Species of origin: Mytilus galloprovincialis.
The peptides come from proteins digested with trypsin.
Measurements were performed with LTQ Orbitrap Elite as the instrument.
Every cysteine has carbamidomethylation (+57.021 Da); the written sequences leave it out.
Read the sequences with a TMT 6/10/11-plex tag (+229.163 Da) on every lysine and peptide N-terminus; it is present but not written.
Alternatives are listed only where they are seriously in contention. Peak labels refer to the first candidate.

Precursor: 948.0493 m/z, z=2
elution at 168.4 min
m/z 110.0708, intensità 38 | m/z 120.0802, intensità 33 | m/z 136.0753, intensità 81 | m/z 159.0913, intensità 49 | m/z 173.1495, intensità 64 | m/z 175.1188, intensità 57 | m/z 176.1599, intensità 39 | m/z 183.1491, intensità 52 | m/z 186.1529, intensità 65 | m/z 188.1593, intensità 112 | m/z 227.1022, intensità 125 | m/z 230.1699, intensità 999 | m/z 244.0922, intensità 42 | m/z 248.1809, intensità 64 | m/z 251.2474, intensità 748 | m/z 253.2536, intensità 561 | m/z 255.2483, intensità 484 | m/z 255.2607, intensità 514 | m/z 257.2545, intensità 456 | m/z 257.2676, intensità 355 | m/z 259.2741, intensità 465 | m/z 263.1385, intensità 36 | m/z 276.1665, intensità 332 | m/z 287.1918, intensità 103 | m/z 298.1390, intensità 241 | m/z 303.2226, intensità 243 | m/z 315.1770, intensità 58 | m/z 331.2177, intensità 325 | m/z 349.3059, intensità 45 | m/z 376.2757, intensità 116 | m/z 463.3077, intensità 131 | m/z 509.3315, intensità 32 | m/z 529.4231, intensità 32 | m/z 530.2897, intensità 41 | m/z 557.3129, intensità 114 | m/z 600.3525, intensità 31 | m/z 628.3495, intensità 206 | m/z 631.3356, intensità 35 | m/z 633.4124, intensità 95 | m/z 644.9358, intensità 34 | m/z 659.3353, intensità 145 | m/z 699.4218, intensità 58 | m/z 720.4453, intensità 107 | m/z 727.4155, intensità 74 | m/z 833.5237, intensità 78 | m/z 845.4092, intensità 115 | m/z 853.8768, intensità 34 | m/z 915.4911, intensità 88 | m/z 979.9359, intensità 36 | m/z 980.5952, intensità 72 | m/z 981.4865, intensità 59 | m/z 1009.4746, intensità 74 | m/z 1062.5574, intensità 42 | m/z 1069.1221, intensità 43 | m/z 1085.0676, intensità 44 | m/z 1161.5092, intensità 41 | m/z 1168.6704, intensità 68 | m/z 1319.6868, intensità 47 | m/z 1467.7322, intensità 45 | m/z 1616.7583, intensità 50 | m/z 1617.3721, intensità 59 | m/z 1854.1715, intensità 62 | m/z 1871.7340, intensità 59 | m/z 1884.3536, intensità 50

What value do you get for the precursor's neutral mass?
Neutral mass = 2 × (m/z − 1.00728) = 1894.084 Da.

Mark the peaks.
[(230.17, "intact tag"), (331.22, "b1"), (303.22, "a1"), (628.35, "b4"), (463.31, "y2"), (376.28, "y1"), (557.31, "b3"), (720.45, "y5"), (633.41, "y4"), (915.49, "b7"), (833.52, "y6"), (727.42, "b5"), (980.60, "y7"), (1168.67, "y9"), (699.42, "a5"), (1319.69, "b11"), (1062.56, "b8"), (120.08, "imm. F"), (600.35, "a4")]

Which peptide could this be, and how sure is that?
TPEAVTSFLSGLSK
ID confidence: almost certain
Other candidates: -